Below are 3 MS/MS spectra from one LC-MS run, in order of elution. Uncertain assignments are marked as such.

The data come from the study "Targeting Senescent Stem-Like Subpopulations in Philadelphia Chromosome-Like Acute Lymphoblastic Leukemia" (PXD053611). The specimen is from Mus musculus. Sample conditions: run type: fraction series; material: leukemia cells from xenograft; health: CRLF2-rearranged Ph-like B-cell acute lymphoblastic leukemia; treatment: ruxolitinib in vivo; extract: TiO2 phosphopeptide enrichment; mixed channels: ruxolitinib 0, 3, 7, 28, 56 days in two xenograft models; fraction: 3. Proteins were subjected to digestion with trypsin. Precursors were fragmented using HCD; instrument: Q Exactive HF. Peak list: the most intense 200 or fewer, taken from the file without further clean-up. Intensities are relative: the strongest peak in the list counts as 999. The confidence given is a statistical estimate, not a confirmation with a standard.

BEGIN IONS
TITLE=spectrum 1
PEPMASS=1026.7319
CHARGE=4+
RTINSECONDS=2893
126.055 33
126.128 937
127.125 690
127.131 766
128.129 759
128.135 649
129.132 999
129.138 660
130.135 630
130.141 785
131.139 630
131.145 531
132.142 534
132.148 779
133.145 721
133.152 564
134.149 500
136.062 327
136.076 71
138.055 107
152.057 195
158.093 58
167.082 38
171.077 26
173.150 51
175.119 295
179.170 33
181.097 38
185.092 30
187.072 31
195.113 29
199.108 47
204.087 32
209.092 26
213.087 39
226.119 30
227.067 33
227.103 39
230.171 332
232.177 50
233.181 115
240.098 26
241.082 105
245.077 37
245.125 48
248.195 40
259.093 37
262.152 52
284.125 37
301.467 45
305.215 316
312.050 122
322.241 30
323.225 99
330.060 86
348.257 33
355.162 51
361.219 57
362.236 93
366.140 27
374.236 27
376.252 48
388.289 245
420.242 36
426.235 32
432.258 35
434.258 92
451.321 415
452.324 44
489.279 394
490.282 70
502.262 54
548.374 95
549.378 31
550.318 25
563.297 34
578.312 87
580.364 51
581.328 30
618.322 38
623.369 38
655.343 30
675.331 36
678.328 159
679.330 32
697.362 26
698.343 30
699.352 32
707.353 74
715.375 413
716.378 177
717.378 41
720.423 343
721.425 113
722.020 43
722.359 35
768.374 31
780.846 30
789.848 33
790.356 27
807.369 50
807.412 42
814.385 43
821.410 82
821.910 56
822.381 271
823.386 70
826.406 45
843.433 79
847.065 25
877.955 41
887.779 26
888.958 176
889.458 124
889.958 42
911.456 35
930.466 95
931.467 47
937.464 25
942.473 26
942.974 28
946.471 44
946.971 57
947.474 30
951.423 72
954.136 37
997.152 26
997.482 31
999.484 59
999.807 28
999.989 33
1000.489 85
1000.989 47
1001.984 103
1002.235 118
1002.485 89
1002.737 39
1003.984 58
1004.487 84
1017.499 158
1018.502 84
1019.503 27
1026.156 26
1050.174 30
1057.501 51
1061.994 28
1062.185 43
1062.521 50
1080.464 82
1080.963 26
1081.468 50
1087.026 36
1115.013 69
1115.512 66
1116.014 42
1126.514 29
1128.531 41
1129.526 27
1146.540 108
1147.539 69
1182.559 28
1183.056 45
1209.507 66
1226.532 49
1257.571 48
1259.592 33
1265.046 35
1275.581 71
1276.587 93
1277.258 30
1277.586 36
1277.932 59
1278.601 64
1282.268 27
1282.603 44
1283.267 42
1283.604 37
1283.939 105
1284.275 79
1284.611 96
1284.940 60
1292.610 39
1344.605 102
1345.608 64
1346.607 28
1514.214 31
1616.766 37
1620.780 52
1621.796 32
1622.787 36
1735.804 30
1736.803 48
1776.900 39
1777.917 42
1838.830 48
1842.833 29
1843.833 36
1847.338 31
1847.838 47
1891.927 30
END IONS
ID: [TMTpro]-GSEEDEEEK[TMTpro]LEDDDK[TMTpro]S[Phospho]EESSQPEGAVSR picked at isotope +1
How sure: 0.99
Formula: C146[13C]21H268N37[15N]6O73P
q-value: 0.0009
Source protein: Chromodomain helicase DNA binding protein 7 (Chd7, A0A1Y7VIV0)
Protein's organism: Mus musculus
Identified fragments: 126.128 = reporter ion | 127.125 = reporter ion | 127.131 = reporter ion | 128.129 = reporter ion | 128.135 = reporter ion | 129.132 = reporter ion | 129.138 = reporter ion | 130.135 = reporter ion | 130.141 = reporter ion | 131.139 = reporter ion | 131.145 = reporter ion | 132.142 = reporter ion | 132.148 = reporter ion | 133.145 = reporter ion | 133.152 = reporter ion | 134.149 = reporter ion | 158.093 = y1-NH3 | 175.119 = y1 | 187.072 = internal-EG | 199.108 = internal-PE-CO | 209.092 = internal-PE-H2O | 226.119 = internal-QP | 227.067 = internal-ED-H2O | 227.103 = internal-PE | 241.082 = internal-EE-H2O | 245.077 = internal-ED | 245.125 = y2-NH3 | 259.093 = internal-EE | 262.152 = y2 | 284.125 = internal-PEG | 305.215 = intact tag | 355.162 = internal-QPE | 361.219 = y3 | 362.236 = b1 | 432.258 = y4 | 489.279 = y5 | 490.282 = y5 iso1 | 550.318 = a3 | 578.312 = b3 | 618.322 = y6 | 697.362 = y7-H2O | 698.343 = y7-NH3 | 699.352 = y7-NH3 iso1 | 707.353 = b4 | 715.375 = y7 | 716.378 = y7 iso1 | 717.378 = y7 iso2 | 821.410 = b9++ | 821.910 = b9++ iso1 | 822.381 = b5 | 823.386 = b5 iso1 | 826.406 = y8-NH3 | 843.433 = y8 | 877.955 = b10++ | 887.779 = b15+++ | 888.958 = y14-H3PO4++ | 889.458 = y14-H3PO4++ iso1 | 889.958 = y14-H3PO4++ iso2 | 930.466 = y9 | 931.467 = y9 iso1 | 942.473 = b11++ | 942.974 = b11++ iso1 | 946.471 = y15-H3PO4++ | 946.971 = y15-H3PO4++ iso1 | 947.474 = y15-H3PO4++ iso2 | 951.423 = b6 | 999.484 = y10-H2O | 1000.489 = y10-H2O iso1 | 1001.984 = precursor-H3PO4++++ | 1002.235 = precursor-H3PO4++++ iso1 | 1002.485 = precursor-H3PO4++++ iso2 | 1002.737 = precursor-H3PO4++++ iso3 | 1003.984 = y16-H3PO4++ | 1004.487 = y16-H3PO4++ iso1 | 1017.499 = y10 | 1018.502 = y10 iso1 | 1019.503 = y10 iso2 | 1057.501 = b13++ | 1080.464 = b7 | 1081.468 = b7 iso1 | 1115.013 = b14++ | 1115.512 = b14++ iso1 | 1116.014 = b14++ iso2 | 1128.531 = y11-H2O | 1129.526 = y11-H2O iso1 | 1146.540 = y11 | 1147.539 = y11 iso1 | 1182.559 = y19-H3PO4++ | 1183.056 = y19-H3PO4++ iso1 | 1209.507 = b8 | 1257.571 = y12-H2O | 1275.581 = y12 | 1276.587 = y12 iso1 | 1277.586 = y12 iso2 | 1344.605 = y13-H3PO4 | 1345.608 = y13-H3PO4 iso1 | 1346.607 = y13-H3PO4 iso2 | 1776.900 = y14-H3PO4 | 1777.917 = y14-H3PO4 iso1 | 1891.927 = y15-H3PO4

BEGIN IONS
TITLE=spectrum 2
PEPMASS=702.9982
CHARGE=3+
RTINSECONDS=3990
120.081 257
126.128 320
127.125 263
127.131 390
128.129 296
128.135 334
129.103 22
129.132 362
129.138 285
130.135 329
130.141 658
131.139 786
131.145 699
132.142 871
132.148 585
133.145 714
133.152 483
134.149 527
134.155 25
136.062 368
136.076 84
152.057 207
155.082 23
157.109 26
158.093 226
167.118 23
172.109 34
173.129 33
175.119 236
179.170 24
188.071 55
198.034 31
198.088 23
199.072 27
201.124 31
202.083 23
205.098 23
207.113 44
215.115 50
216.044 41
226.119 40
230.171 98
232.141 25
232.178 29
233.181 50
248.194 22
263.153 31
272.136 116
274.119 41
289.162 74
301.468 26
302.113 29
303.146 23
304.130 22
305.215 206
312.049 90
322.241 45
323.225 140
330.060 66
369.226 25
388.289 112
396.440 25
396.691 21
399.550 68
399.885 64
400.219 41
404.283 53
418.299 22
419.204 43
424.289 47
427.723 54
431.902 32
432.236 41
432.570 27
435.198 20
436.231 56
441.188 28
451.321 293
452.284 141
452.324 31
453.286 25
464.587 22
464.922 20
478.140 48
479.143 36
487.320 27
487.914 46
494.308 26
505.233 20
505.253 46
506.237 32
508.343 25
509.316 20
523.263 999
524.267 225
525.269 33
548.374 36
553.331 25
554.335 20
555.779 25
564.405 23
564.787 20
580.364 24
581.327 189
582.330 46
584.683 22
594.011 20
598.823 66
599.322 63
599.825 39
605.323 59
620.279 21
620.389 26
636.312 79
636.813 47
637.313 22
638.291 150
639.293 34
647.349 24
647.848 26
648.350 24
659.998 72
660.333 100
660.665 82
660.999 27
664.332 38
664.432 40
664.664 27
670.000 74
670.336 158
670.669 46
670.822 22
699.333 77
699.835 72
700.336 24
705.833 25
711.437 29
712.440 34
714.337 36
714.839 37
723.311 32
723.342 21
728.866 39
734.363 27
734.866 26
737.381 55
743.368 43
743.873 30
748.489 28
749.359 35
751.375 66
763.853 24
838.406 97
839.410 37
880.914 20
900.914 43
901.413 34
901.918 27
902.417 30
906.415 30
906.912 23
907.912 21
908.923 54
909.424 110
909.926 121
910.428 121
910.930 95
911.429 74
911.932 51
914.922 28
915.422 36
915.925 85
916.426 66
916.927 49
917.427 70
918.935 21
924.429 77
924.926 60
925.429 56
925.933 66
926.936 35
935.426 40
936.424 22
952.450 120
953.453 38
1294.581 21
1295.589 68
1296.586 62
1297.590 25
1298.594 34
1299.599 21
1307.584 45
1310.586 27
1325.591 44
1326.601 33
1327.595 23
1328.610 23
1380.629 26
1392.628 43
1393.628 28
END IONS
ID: [TMTpro]-FESS[Phospho]YRNSLDSFGGR picked at isotope +1
How sure: 0.75
Runners-up: [TMTpro]-FES[Phospho]SYRNSLDSFGGR picked at isotope +1, 0.20
Positional isomers that this scan does not fully resolve.
Identified fragments for the first candidate: 120.081 = immonium F | 126.128 = reporter ion | 127.125 = reporter ion | 127.131 = reporter ion | 128.129 = reporter ion | 128.135 = reporter ion | 129.132 = reporter ion | 129.138 = reporter ion | 130.135 = reporter ion | 130.141 = reporter ion | 131.139 = reporter ion | 131.145 = reporter ion | 132.142 = reporter ion | 132.148 = reporter ion | 133.145 = reporter ion | 133.152 = reporter ion | 134.149 = reporter ion | 134.155 = reporter ion | 136.076 = immonium Y | 157.109 = y1-H2O | 158.093 = y1-NH3 | 173.129 = internal-SL-CO | 175.119 = y1 | 201.124 = internal-SL | 202.083 = internal-NS | 205.098 = internal-FG | 215.115 = y2-NH3 | 232.141 = y2 | 272.136 = y3-NH3 | 289.162 = y3 | 305.215 = intact tag | 419.204 = y4-NH3 | 424.289 = a1 | 436.231 = y4 | 452.284 = b1 | 453.286 = b1 iso1 | 505.253 = y5-H2O | 506.237 = y5-NH3 | 523.263 = y5 | 524.267 = y5 iso1 | 525.269 = y5 iso2 | 553.331 = a2 | 554.335 = a2 iso1 | 581.327 = b2 | 582.330 = b2 iso1 | 620.279 = y6-H2O | 636.312 = y11++ | 636.813 = y11++ iso1 | 637.313 = y11++ iso2 | 638.291 = y6 | 639.293 = y6 iso1 | 670.000 = precursor-H3PO4+++ | 670.336 = precursor-H3PO4+++ iso1 | 670.669 = precursor-H3PO4+++ iso2 | 670.822 = y12-H3PO4++ | 714.337 = y13-H3PO4++ | 714.839 = y13-H3PO4++ iso1 | 737.381 = b4-H3PO4 | 743.368 = b10-H3PO4++ | 743.873 = b10-H3PO4++ iso1 | 751.375 = y7 | 838.406 = y8 | 839.410 = y8 iso1 | 935.426 = y9-NH3 | 936.424 = y9-NH3 iso1 | 952.450 = y9 | 953.453 = y9 iso1

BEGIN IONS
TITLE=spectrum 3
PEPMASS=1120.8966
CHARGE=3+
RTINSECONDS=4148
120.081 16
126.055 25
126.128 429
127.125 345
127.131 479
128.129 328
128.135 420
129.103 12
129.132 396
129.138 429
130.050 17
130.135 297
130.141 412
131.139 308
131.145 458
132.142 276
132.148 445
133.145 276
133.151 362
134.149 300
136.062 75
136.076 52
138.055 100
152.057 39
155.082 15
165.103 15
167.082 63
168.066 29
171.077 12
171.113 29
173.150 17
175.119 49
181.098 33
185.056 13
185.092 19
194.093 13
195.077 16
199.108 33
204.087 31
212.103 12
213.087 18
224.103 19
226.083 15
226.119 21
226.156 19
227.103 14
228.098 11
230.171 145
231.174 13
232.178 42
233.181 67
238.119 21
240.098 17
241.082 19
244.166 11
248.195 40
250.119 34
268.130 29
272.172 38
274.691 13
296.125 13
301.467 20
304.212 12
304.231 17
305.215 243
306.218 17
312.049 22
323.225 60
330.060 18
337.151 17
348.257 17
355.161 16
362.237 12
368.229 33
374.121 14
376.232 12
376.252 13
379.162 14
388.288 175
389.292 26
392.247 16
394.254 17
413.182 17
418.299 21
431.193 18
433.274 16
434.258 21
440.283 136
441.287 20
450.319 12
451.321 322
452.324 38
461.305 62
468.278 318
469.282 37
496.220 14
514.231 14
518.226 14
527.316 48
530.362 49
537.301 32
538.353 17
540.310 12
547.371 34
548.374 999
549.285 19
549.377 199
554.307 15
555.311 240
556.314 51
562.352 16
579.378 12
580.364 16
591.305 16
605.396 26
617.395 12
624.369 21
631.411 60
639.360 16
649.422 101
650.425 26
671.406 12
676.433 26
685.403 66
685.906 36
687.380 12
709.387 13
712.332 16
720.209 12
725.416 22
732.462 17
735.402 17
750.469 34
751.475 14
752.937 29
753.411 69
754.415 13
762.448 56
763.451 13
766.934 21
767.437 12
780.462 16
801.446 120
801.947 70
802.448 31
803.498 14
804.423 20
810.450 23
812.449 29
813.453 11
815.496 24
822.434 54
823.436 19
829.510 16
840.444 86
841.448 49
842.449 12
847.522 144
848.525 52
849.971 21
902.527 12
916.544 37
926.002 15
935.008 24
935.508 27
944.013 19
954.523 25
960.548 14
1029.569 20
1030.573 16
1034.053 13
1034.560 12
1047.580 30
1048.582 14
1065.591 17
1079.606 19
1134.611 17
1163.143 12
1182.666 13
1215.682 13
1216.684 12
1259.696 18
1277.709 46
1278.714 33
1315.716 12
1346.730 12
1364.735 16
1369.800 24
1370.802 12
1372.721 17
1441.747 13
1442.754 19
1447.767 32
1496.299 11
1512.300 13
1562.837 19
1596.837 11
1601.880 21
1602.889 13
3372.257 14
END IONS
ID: [TMTpro]-YSPTSPK[TMTpro]YS[Phospho]PTSPTYS[Phospho]PTTPK[TMTpro] picked at isotope +1
How sure: 0.95
Formula: C128[13C]21H232N26[15N]6O50P2
Source protein: DNA-directed RNA polymerase II subunit RPB1 (Polr2a, P08775)
Protein's organism: Mus musculus
Identified fragments: 126.128 = reporter ion | 127.125 = reporter ion | 127.131 = reporter ion | 128.129 = reporter ion | 128.135 = reporter ion | 129.132 = reporter ion | 129.138 = reporter ion | 130.135 = reporter ion | 130.141 = reporter ion | 131.139 = reporter ion | 131.145 = reporter ion | 132.142 = reporter ion | 132.148 = reporter ion | 133.145 = reporter ion | 133.151 = reporter ion | 134.149 = reporter ion | 136.076 = immonium Y | 167.082 = internal-SP-H2O | 171.113 = internal-PT-CO | 181.098 = internal-PT-H2O | 185.092 = internal-SP | 199.108 = internal-PT | 274.691 = y2++ | 305.215 = intact tag | 306.218 = intact tag iso1 | 440.283 = a1 | 441.287 = a1 iso1 | 451.321 = y1 | 452.324 = y1 iso1 | 468.278 = b1 | 469.282 = b1 iso1 | 527.316 = a2 | 530.362 = y2-H2O | 537.301 = b2-H2O | 540.310 = y7-H3PO4++ | 548.374 = y2 | 549.377 = y2 iso1 | 555.311 = b2 | 556.314 = b2 iso1 | 617.395 = internal-SPK[TMTpro] | 624.369 = a3 | 631.411 = y3-H2O | 639.360 = y9-H3PO4++ | 649.422 = y3 | 650.425 = y3 iso1 | 685.403 = b7++ | 685.906 = b7++ iso1 | 725.416 = a4 | 732.462 = y4-H2O | 735.402 = b4-H2O | 750.469 = y4 | 751.475 = y4 iso1 | 753.411 = b4 | 754.415 = b4 iso1 | 766.934 = b8++ | 767.437 = b8++ iso1 | 780.462 = internal-SPK[TMTpro]Y | 801.446 = b9-H3PO4++ | 801.947 = b9-H3PO4++ iso1 | 802.448 = b9-H3PO4++ iso2 | 812.449 = a5 | 813.453 = a5 iso1 | 815.496 = internal-PTSPK[TMTpro] | 822.434 = b5-H2O | 823.436 = b5-H2O iso1 | 829.510 = y5-H2O | 840.444 = b5 | 841.448 = b5 iso1 | 842.449 = b5 iso2 | 847.522 = y5 | 848.525 = y5 iso1 | 849.971 = b10-H3PO4++ | 916.544 = y6-H3PO4 | 944.013 = b12-H3PO4++ | 1079.606 = y7-H3PO4 | 1277.709 = y9-H3PO4 | 1278.714 = y9-H3PO4 iso1 | 1364.735 = y10-H3PO4 | 1369.800 = b7 | 1370.802 = b7 iso1 | 1562.837 = y12-H3PO4 | 1601.880 = b9-H3PO4 | 1602.889 = b9-H3PO4 iso1